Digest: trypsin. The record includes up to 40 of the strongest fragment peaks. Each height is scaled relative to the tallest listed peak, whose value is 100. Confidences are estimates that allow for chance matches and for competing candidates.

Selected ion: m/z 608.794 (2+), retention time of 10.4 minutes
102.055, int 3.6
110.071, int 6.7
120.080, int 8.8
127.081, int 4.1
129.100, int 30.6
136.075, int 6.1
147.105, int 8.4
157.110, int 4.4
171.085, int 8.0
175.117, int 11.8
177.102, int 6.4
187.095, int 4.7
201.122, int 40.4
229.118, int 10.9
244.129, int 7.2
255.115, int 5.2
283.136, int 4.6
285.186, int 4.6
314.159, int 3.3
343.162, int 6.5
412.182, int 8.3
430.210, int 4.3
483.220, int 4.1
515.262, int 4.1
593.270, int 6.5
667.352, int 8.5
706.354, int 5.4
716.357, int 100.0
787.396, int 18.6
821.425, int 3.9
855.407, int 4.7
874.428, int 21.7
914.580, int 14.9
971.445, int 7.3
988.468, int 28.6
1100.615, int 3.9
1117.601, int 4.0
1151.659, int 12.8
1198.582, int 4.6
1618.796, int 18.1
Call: DINSAPSEIDR
Estimated confidence: very high, 99%
Mods: none
Backbone bonds with an ion: 5 of 10
Precursor neutral mass: 1215.573 Da
Specificity: one end was not made by the enzyme
Identified fragments:
  102.055 imm E
  157.110 y1-H2O
  175.117 y1
  201.122 a2
  229.118 b2
  343.162 b3
  412.182 b4-H2O
  483.220 b5-H2O
  716.357 y6
  787.396 y7
  874.428 y8
  971.445 y9-NH3
  988.468 y9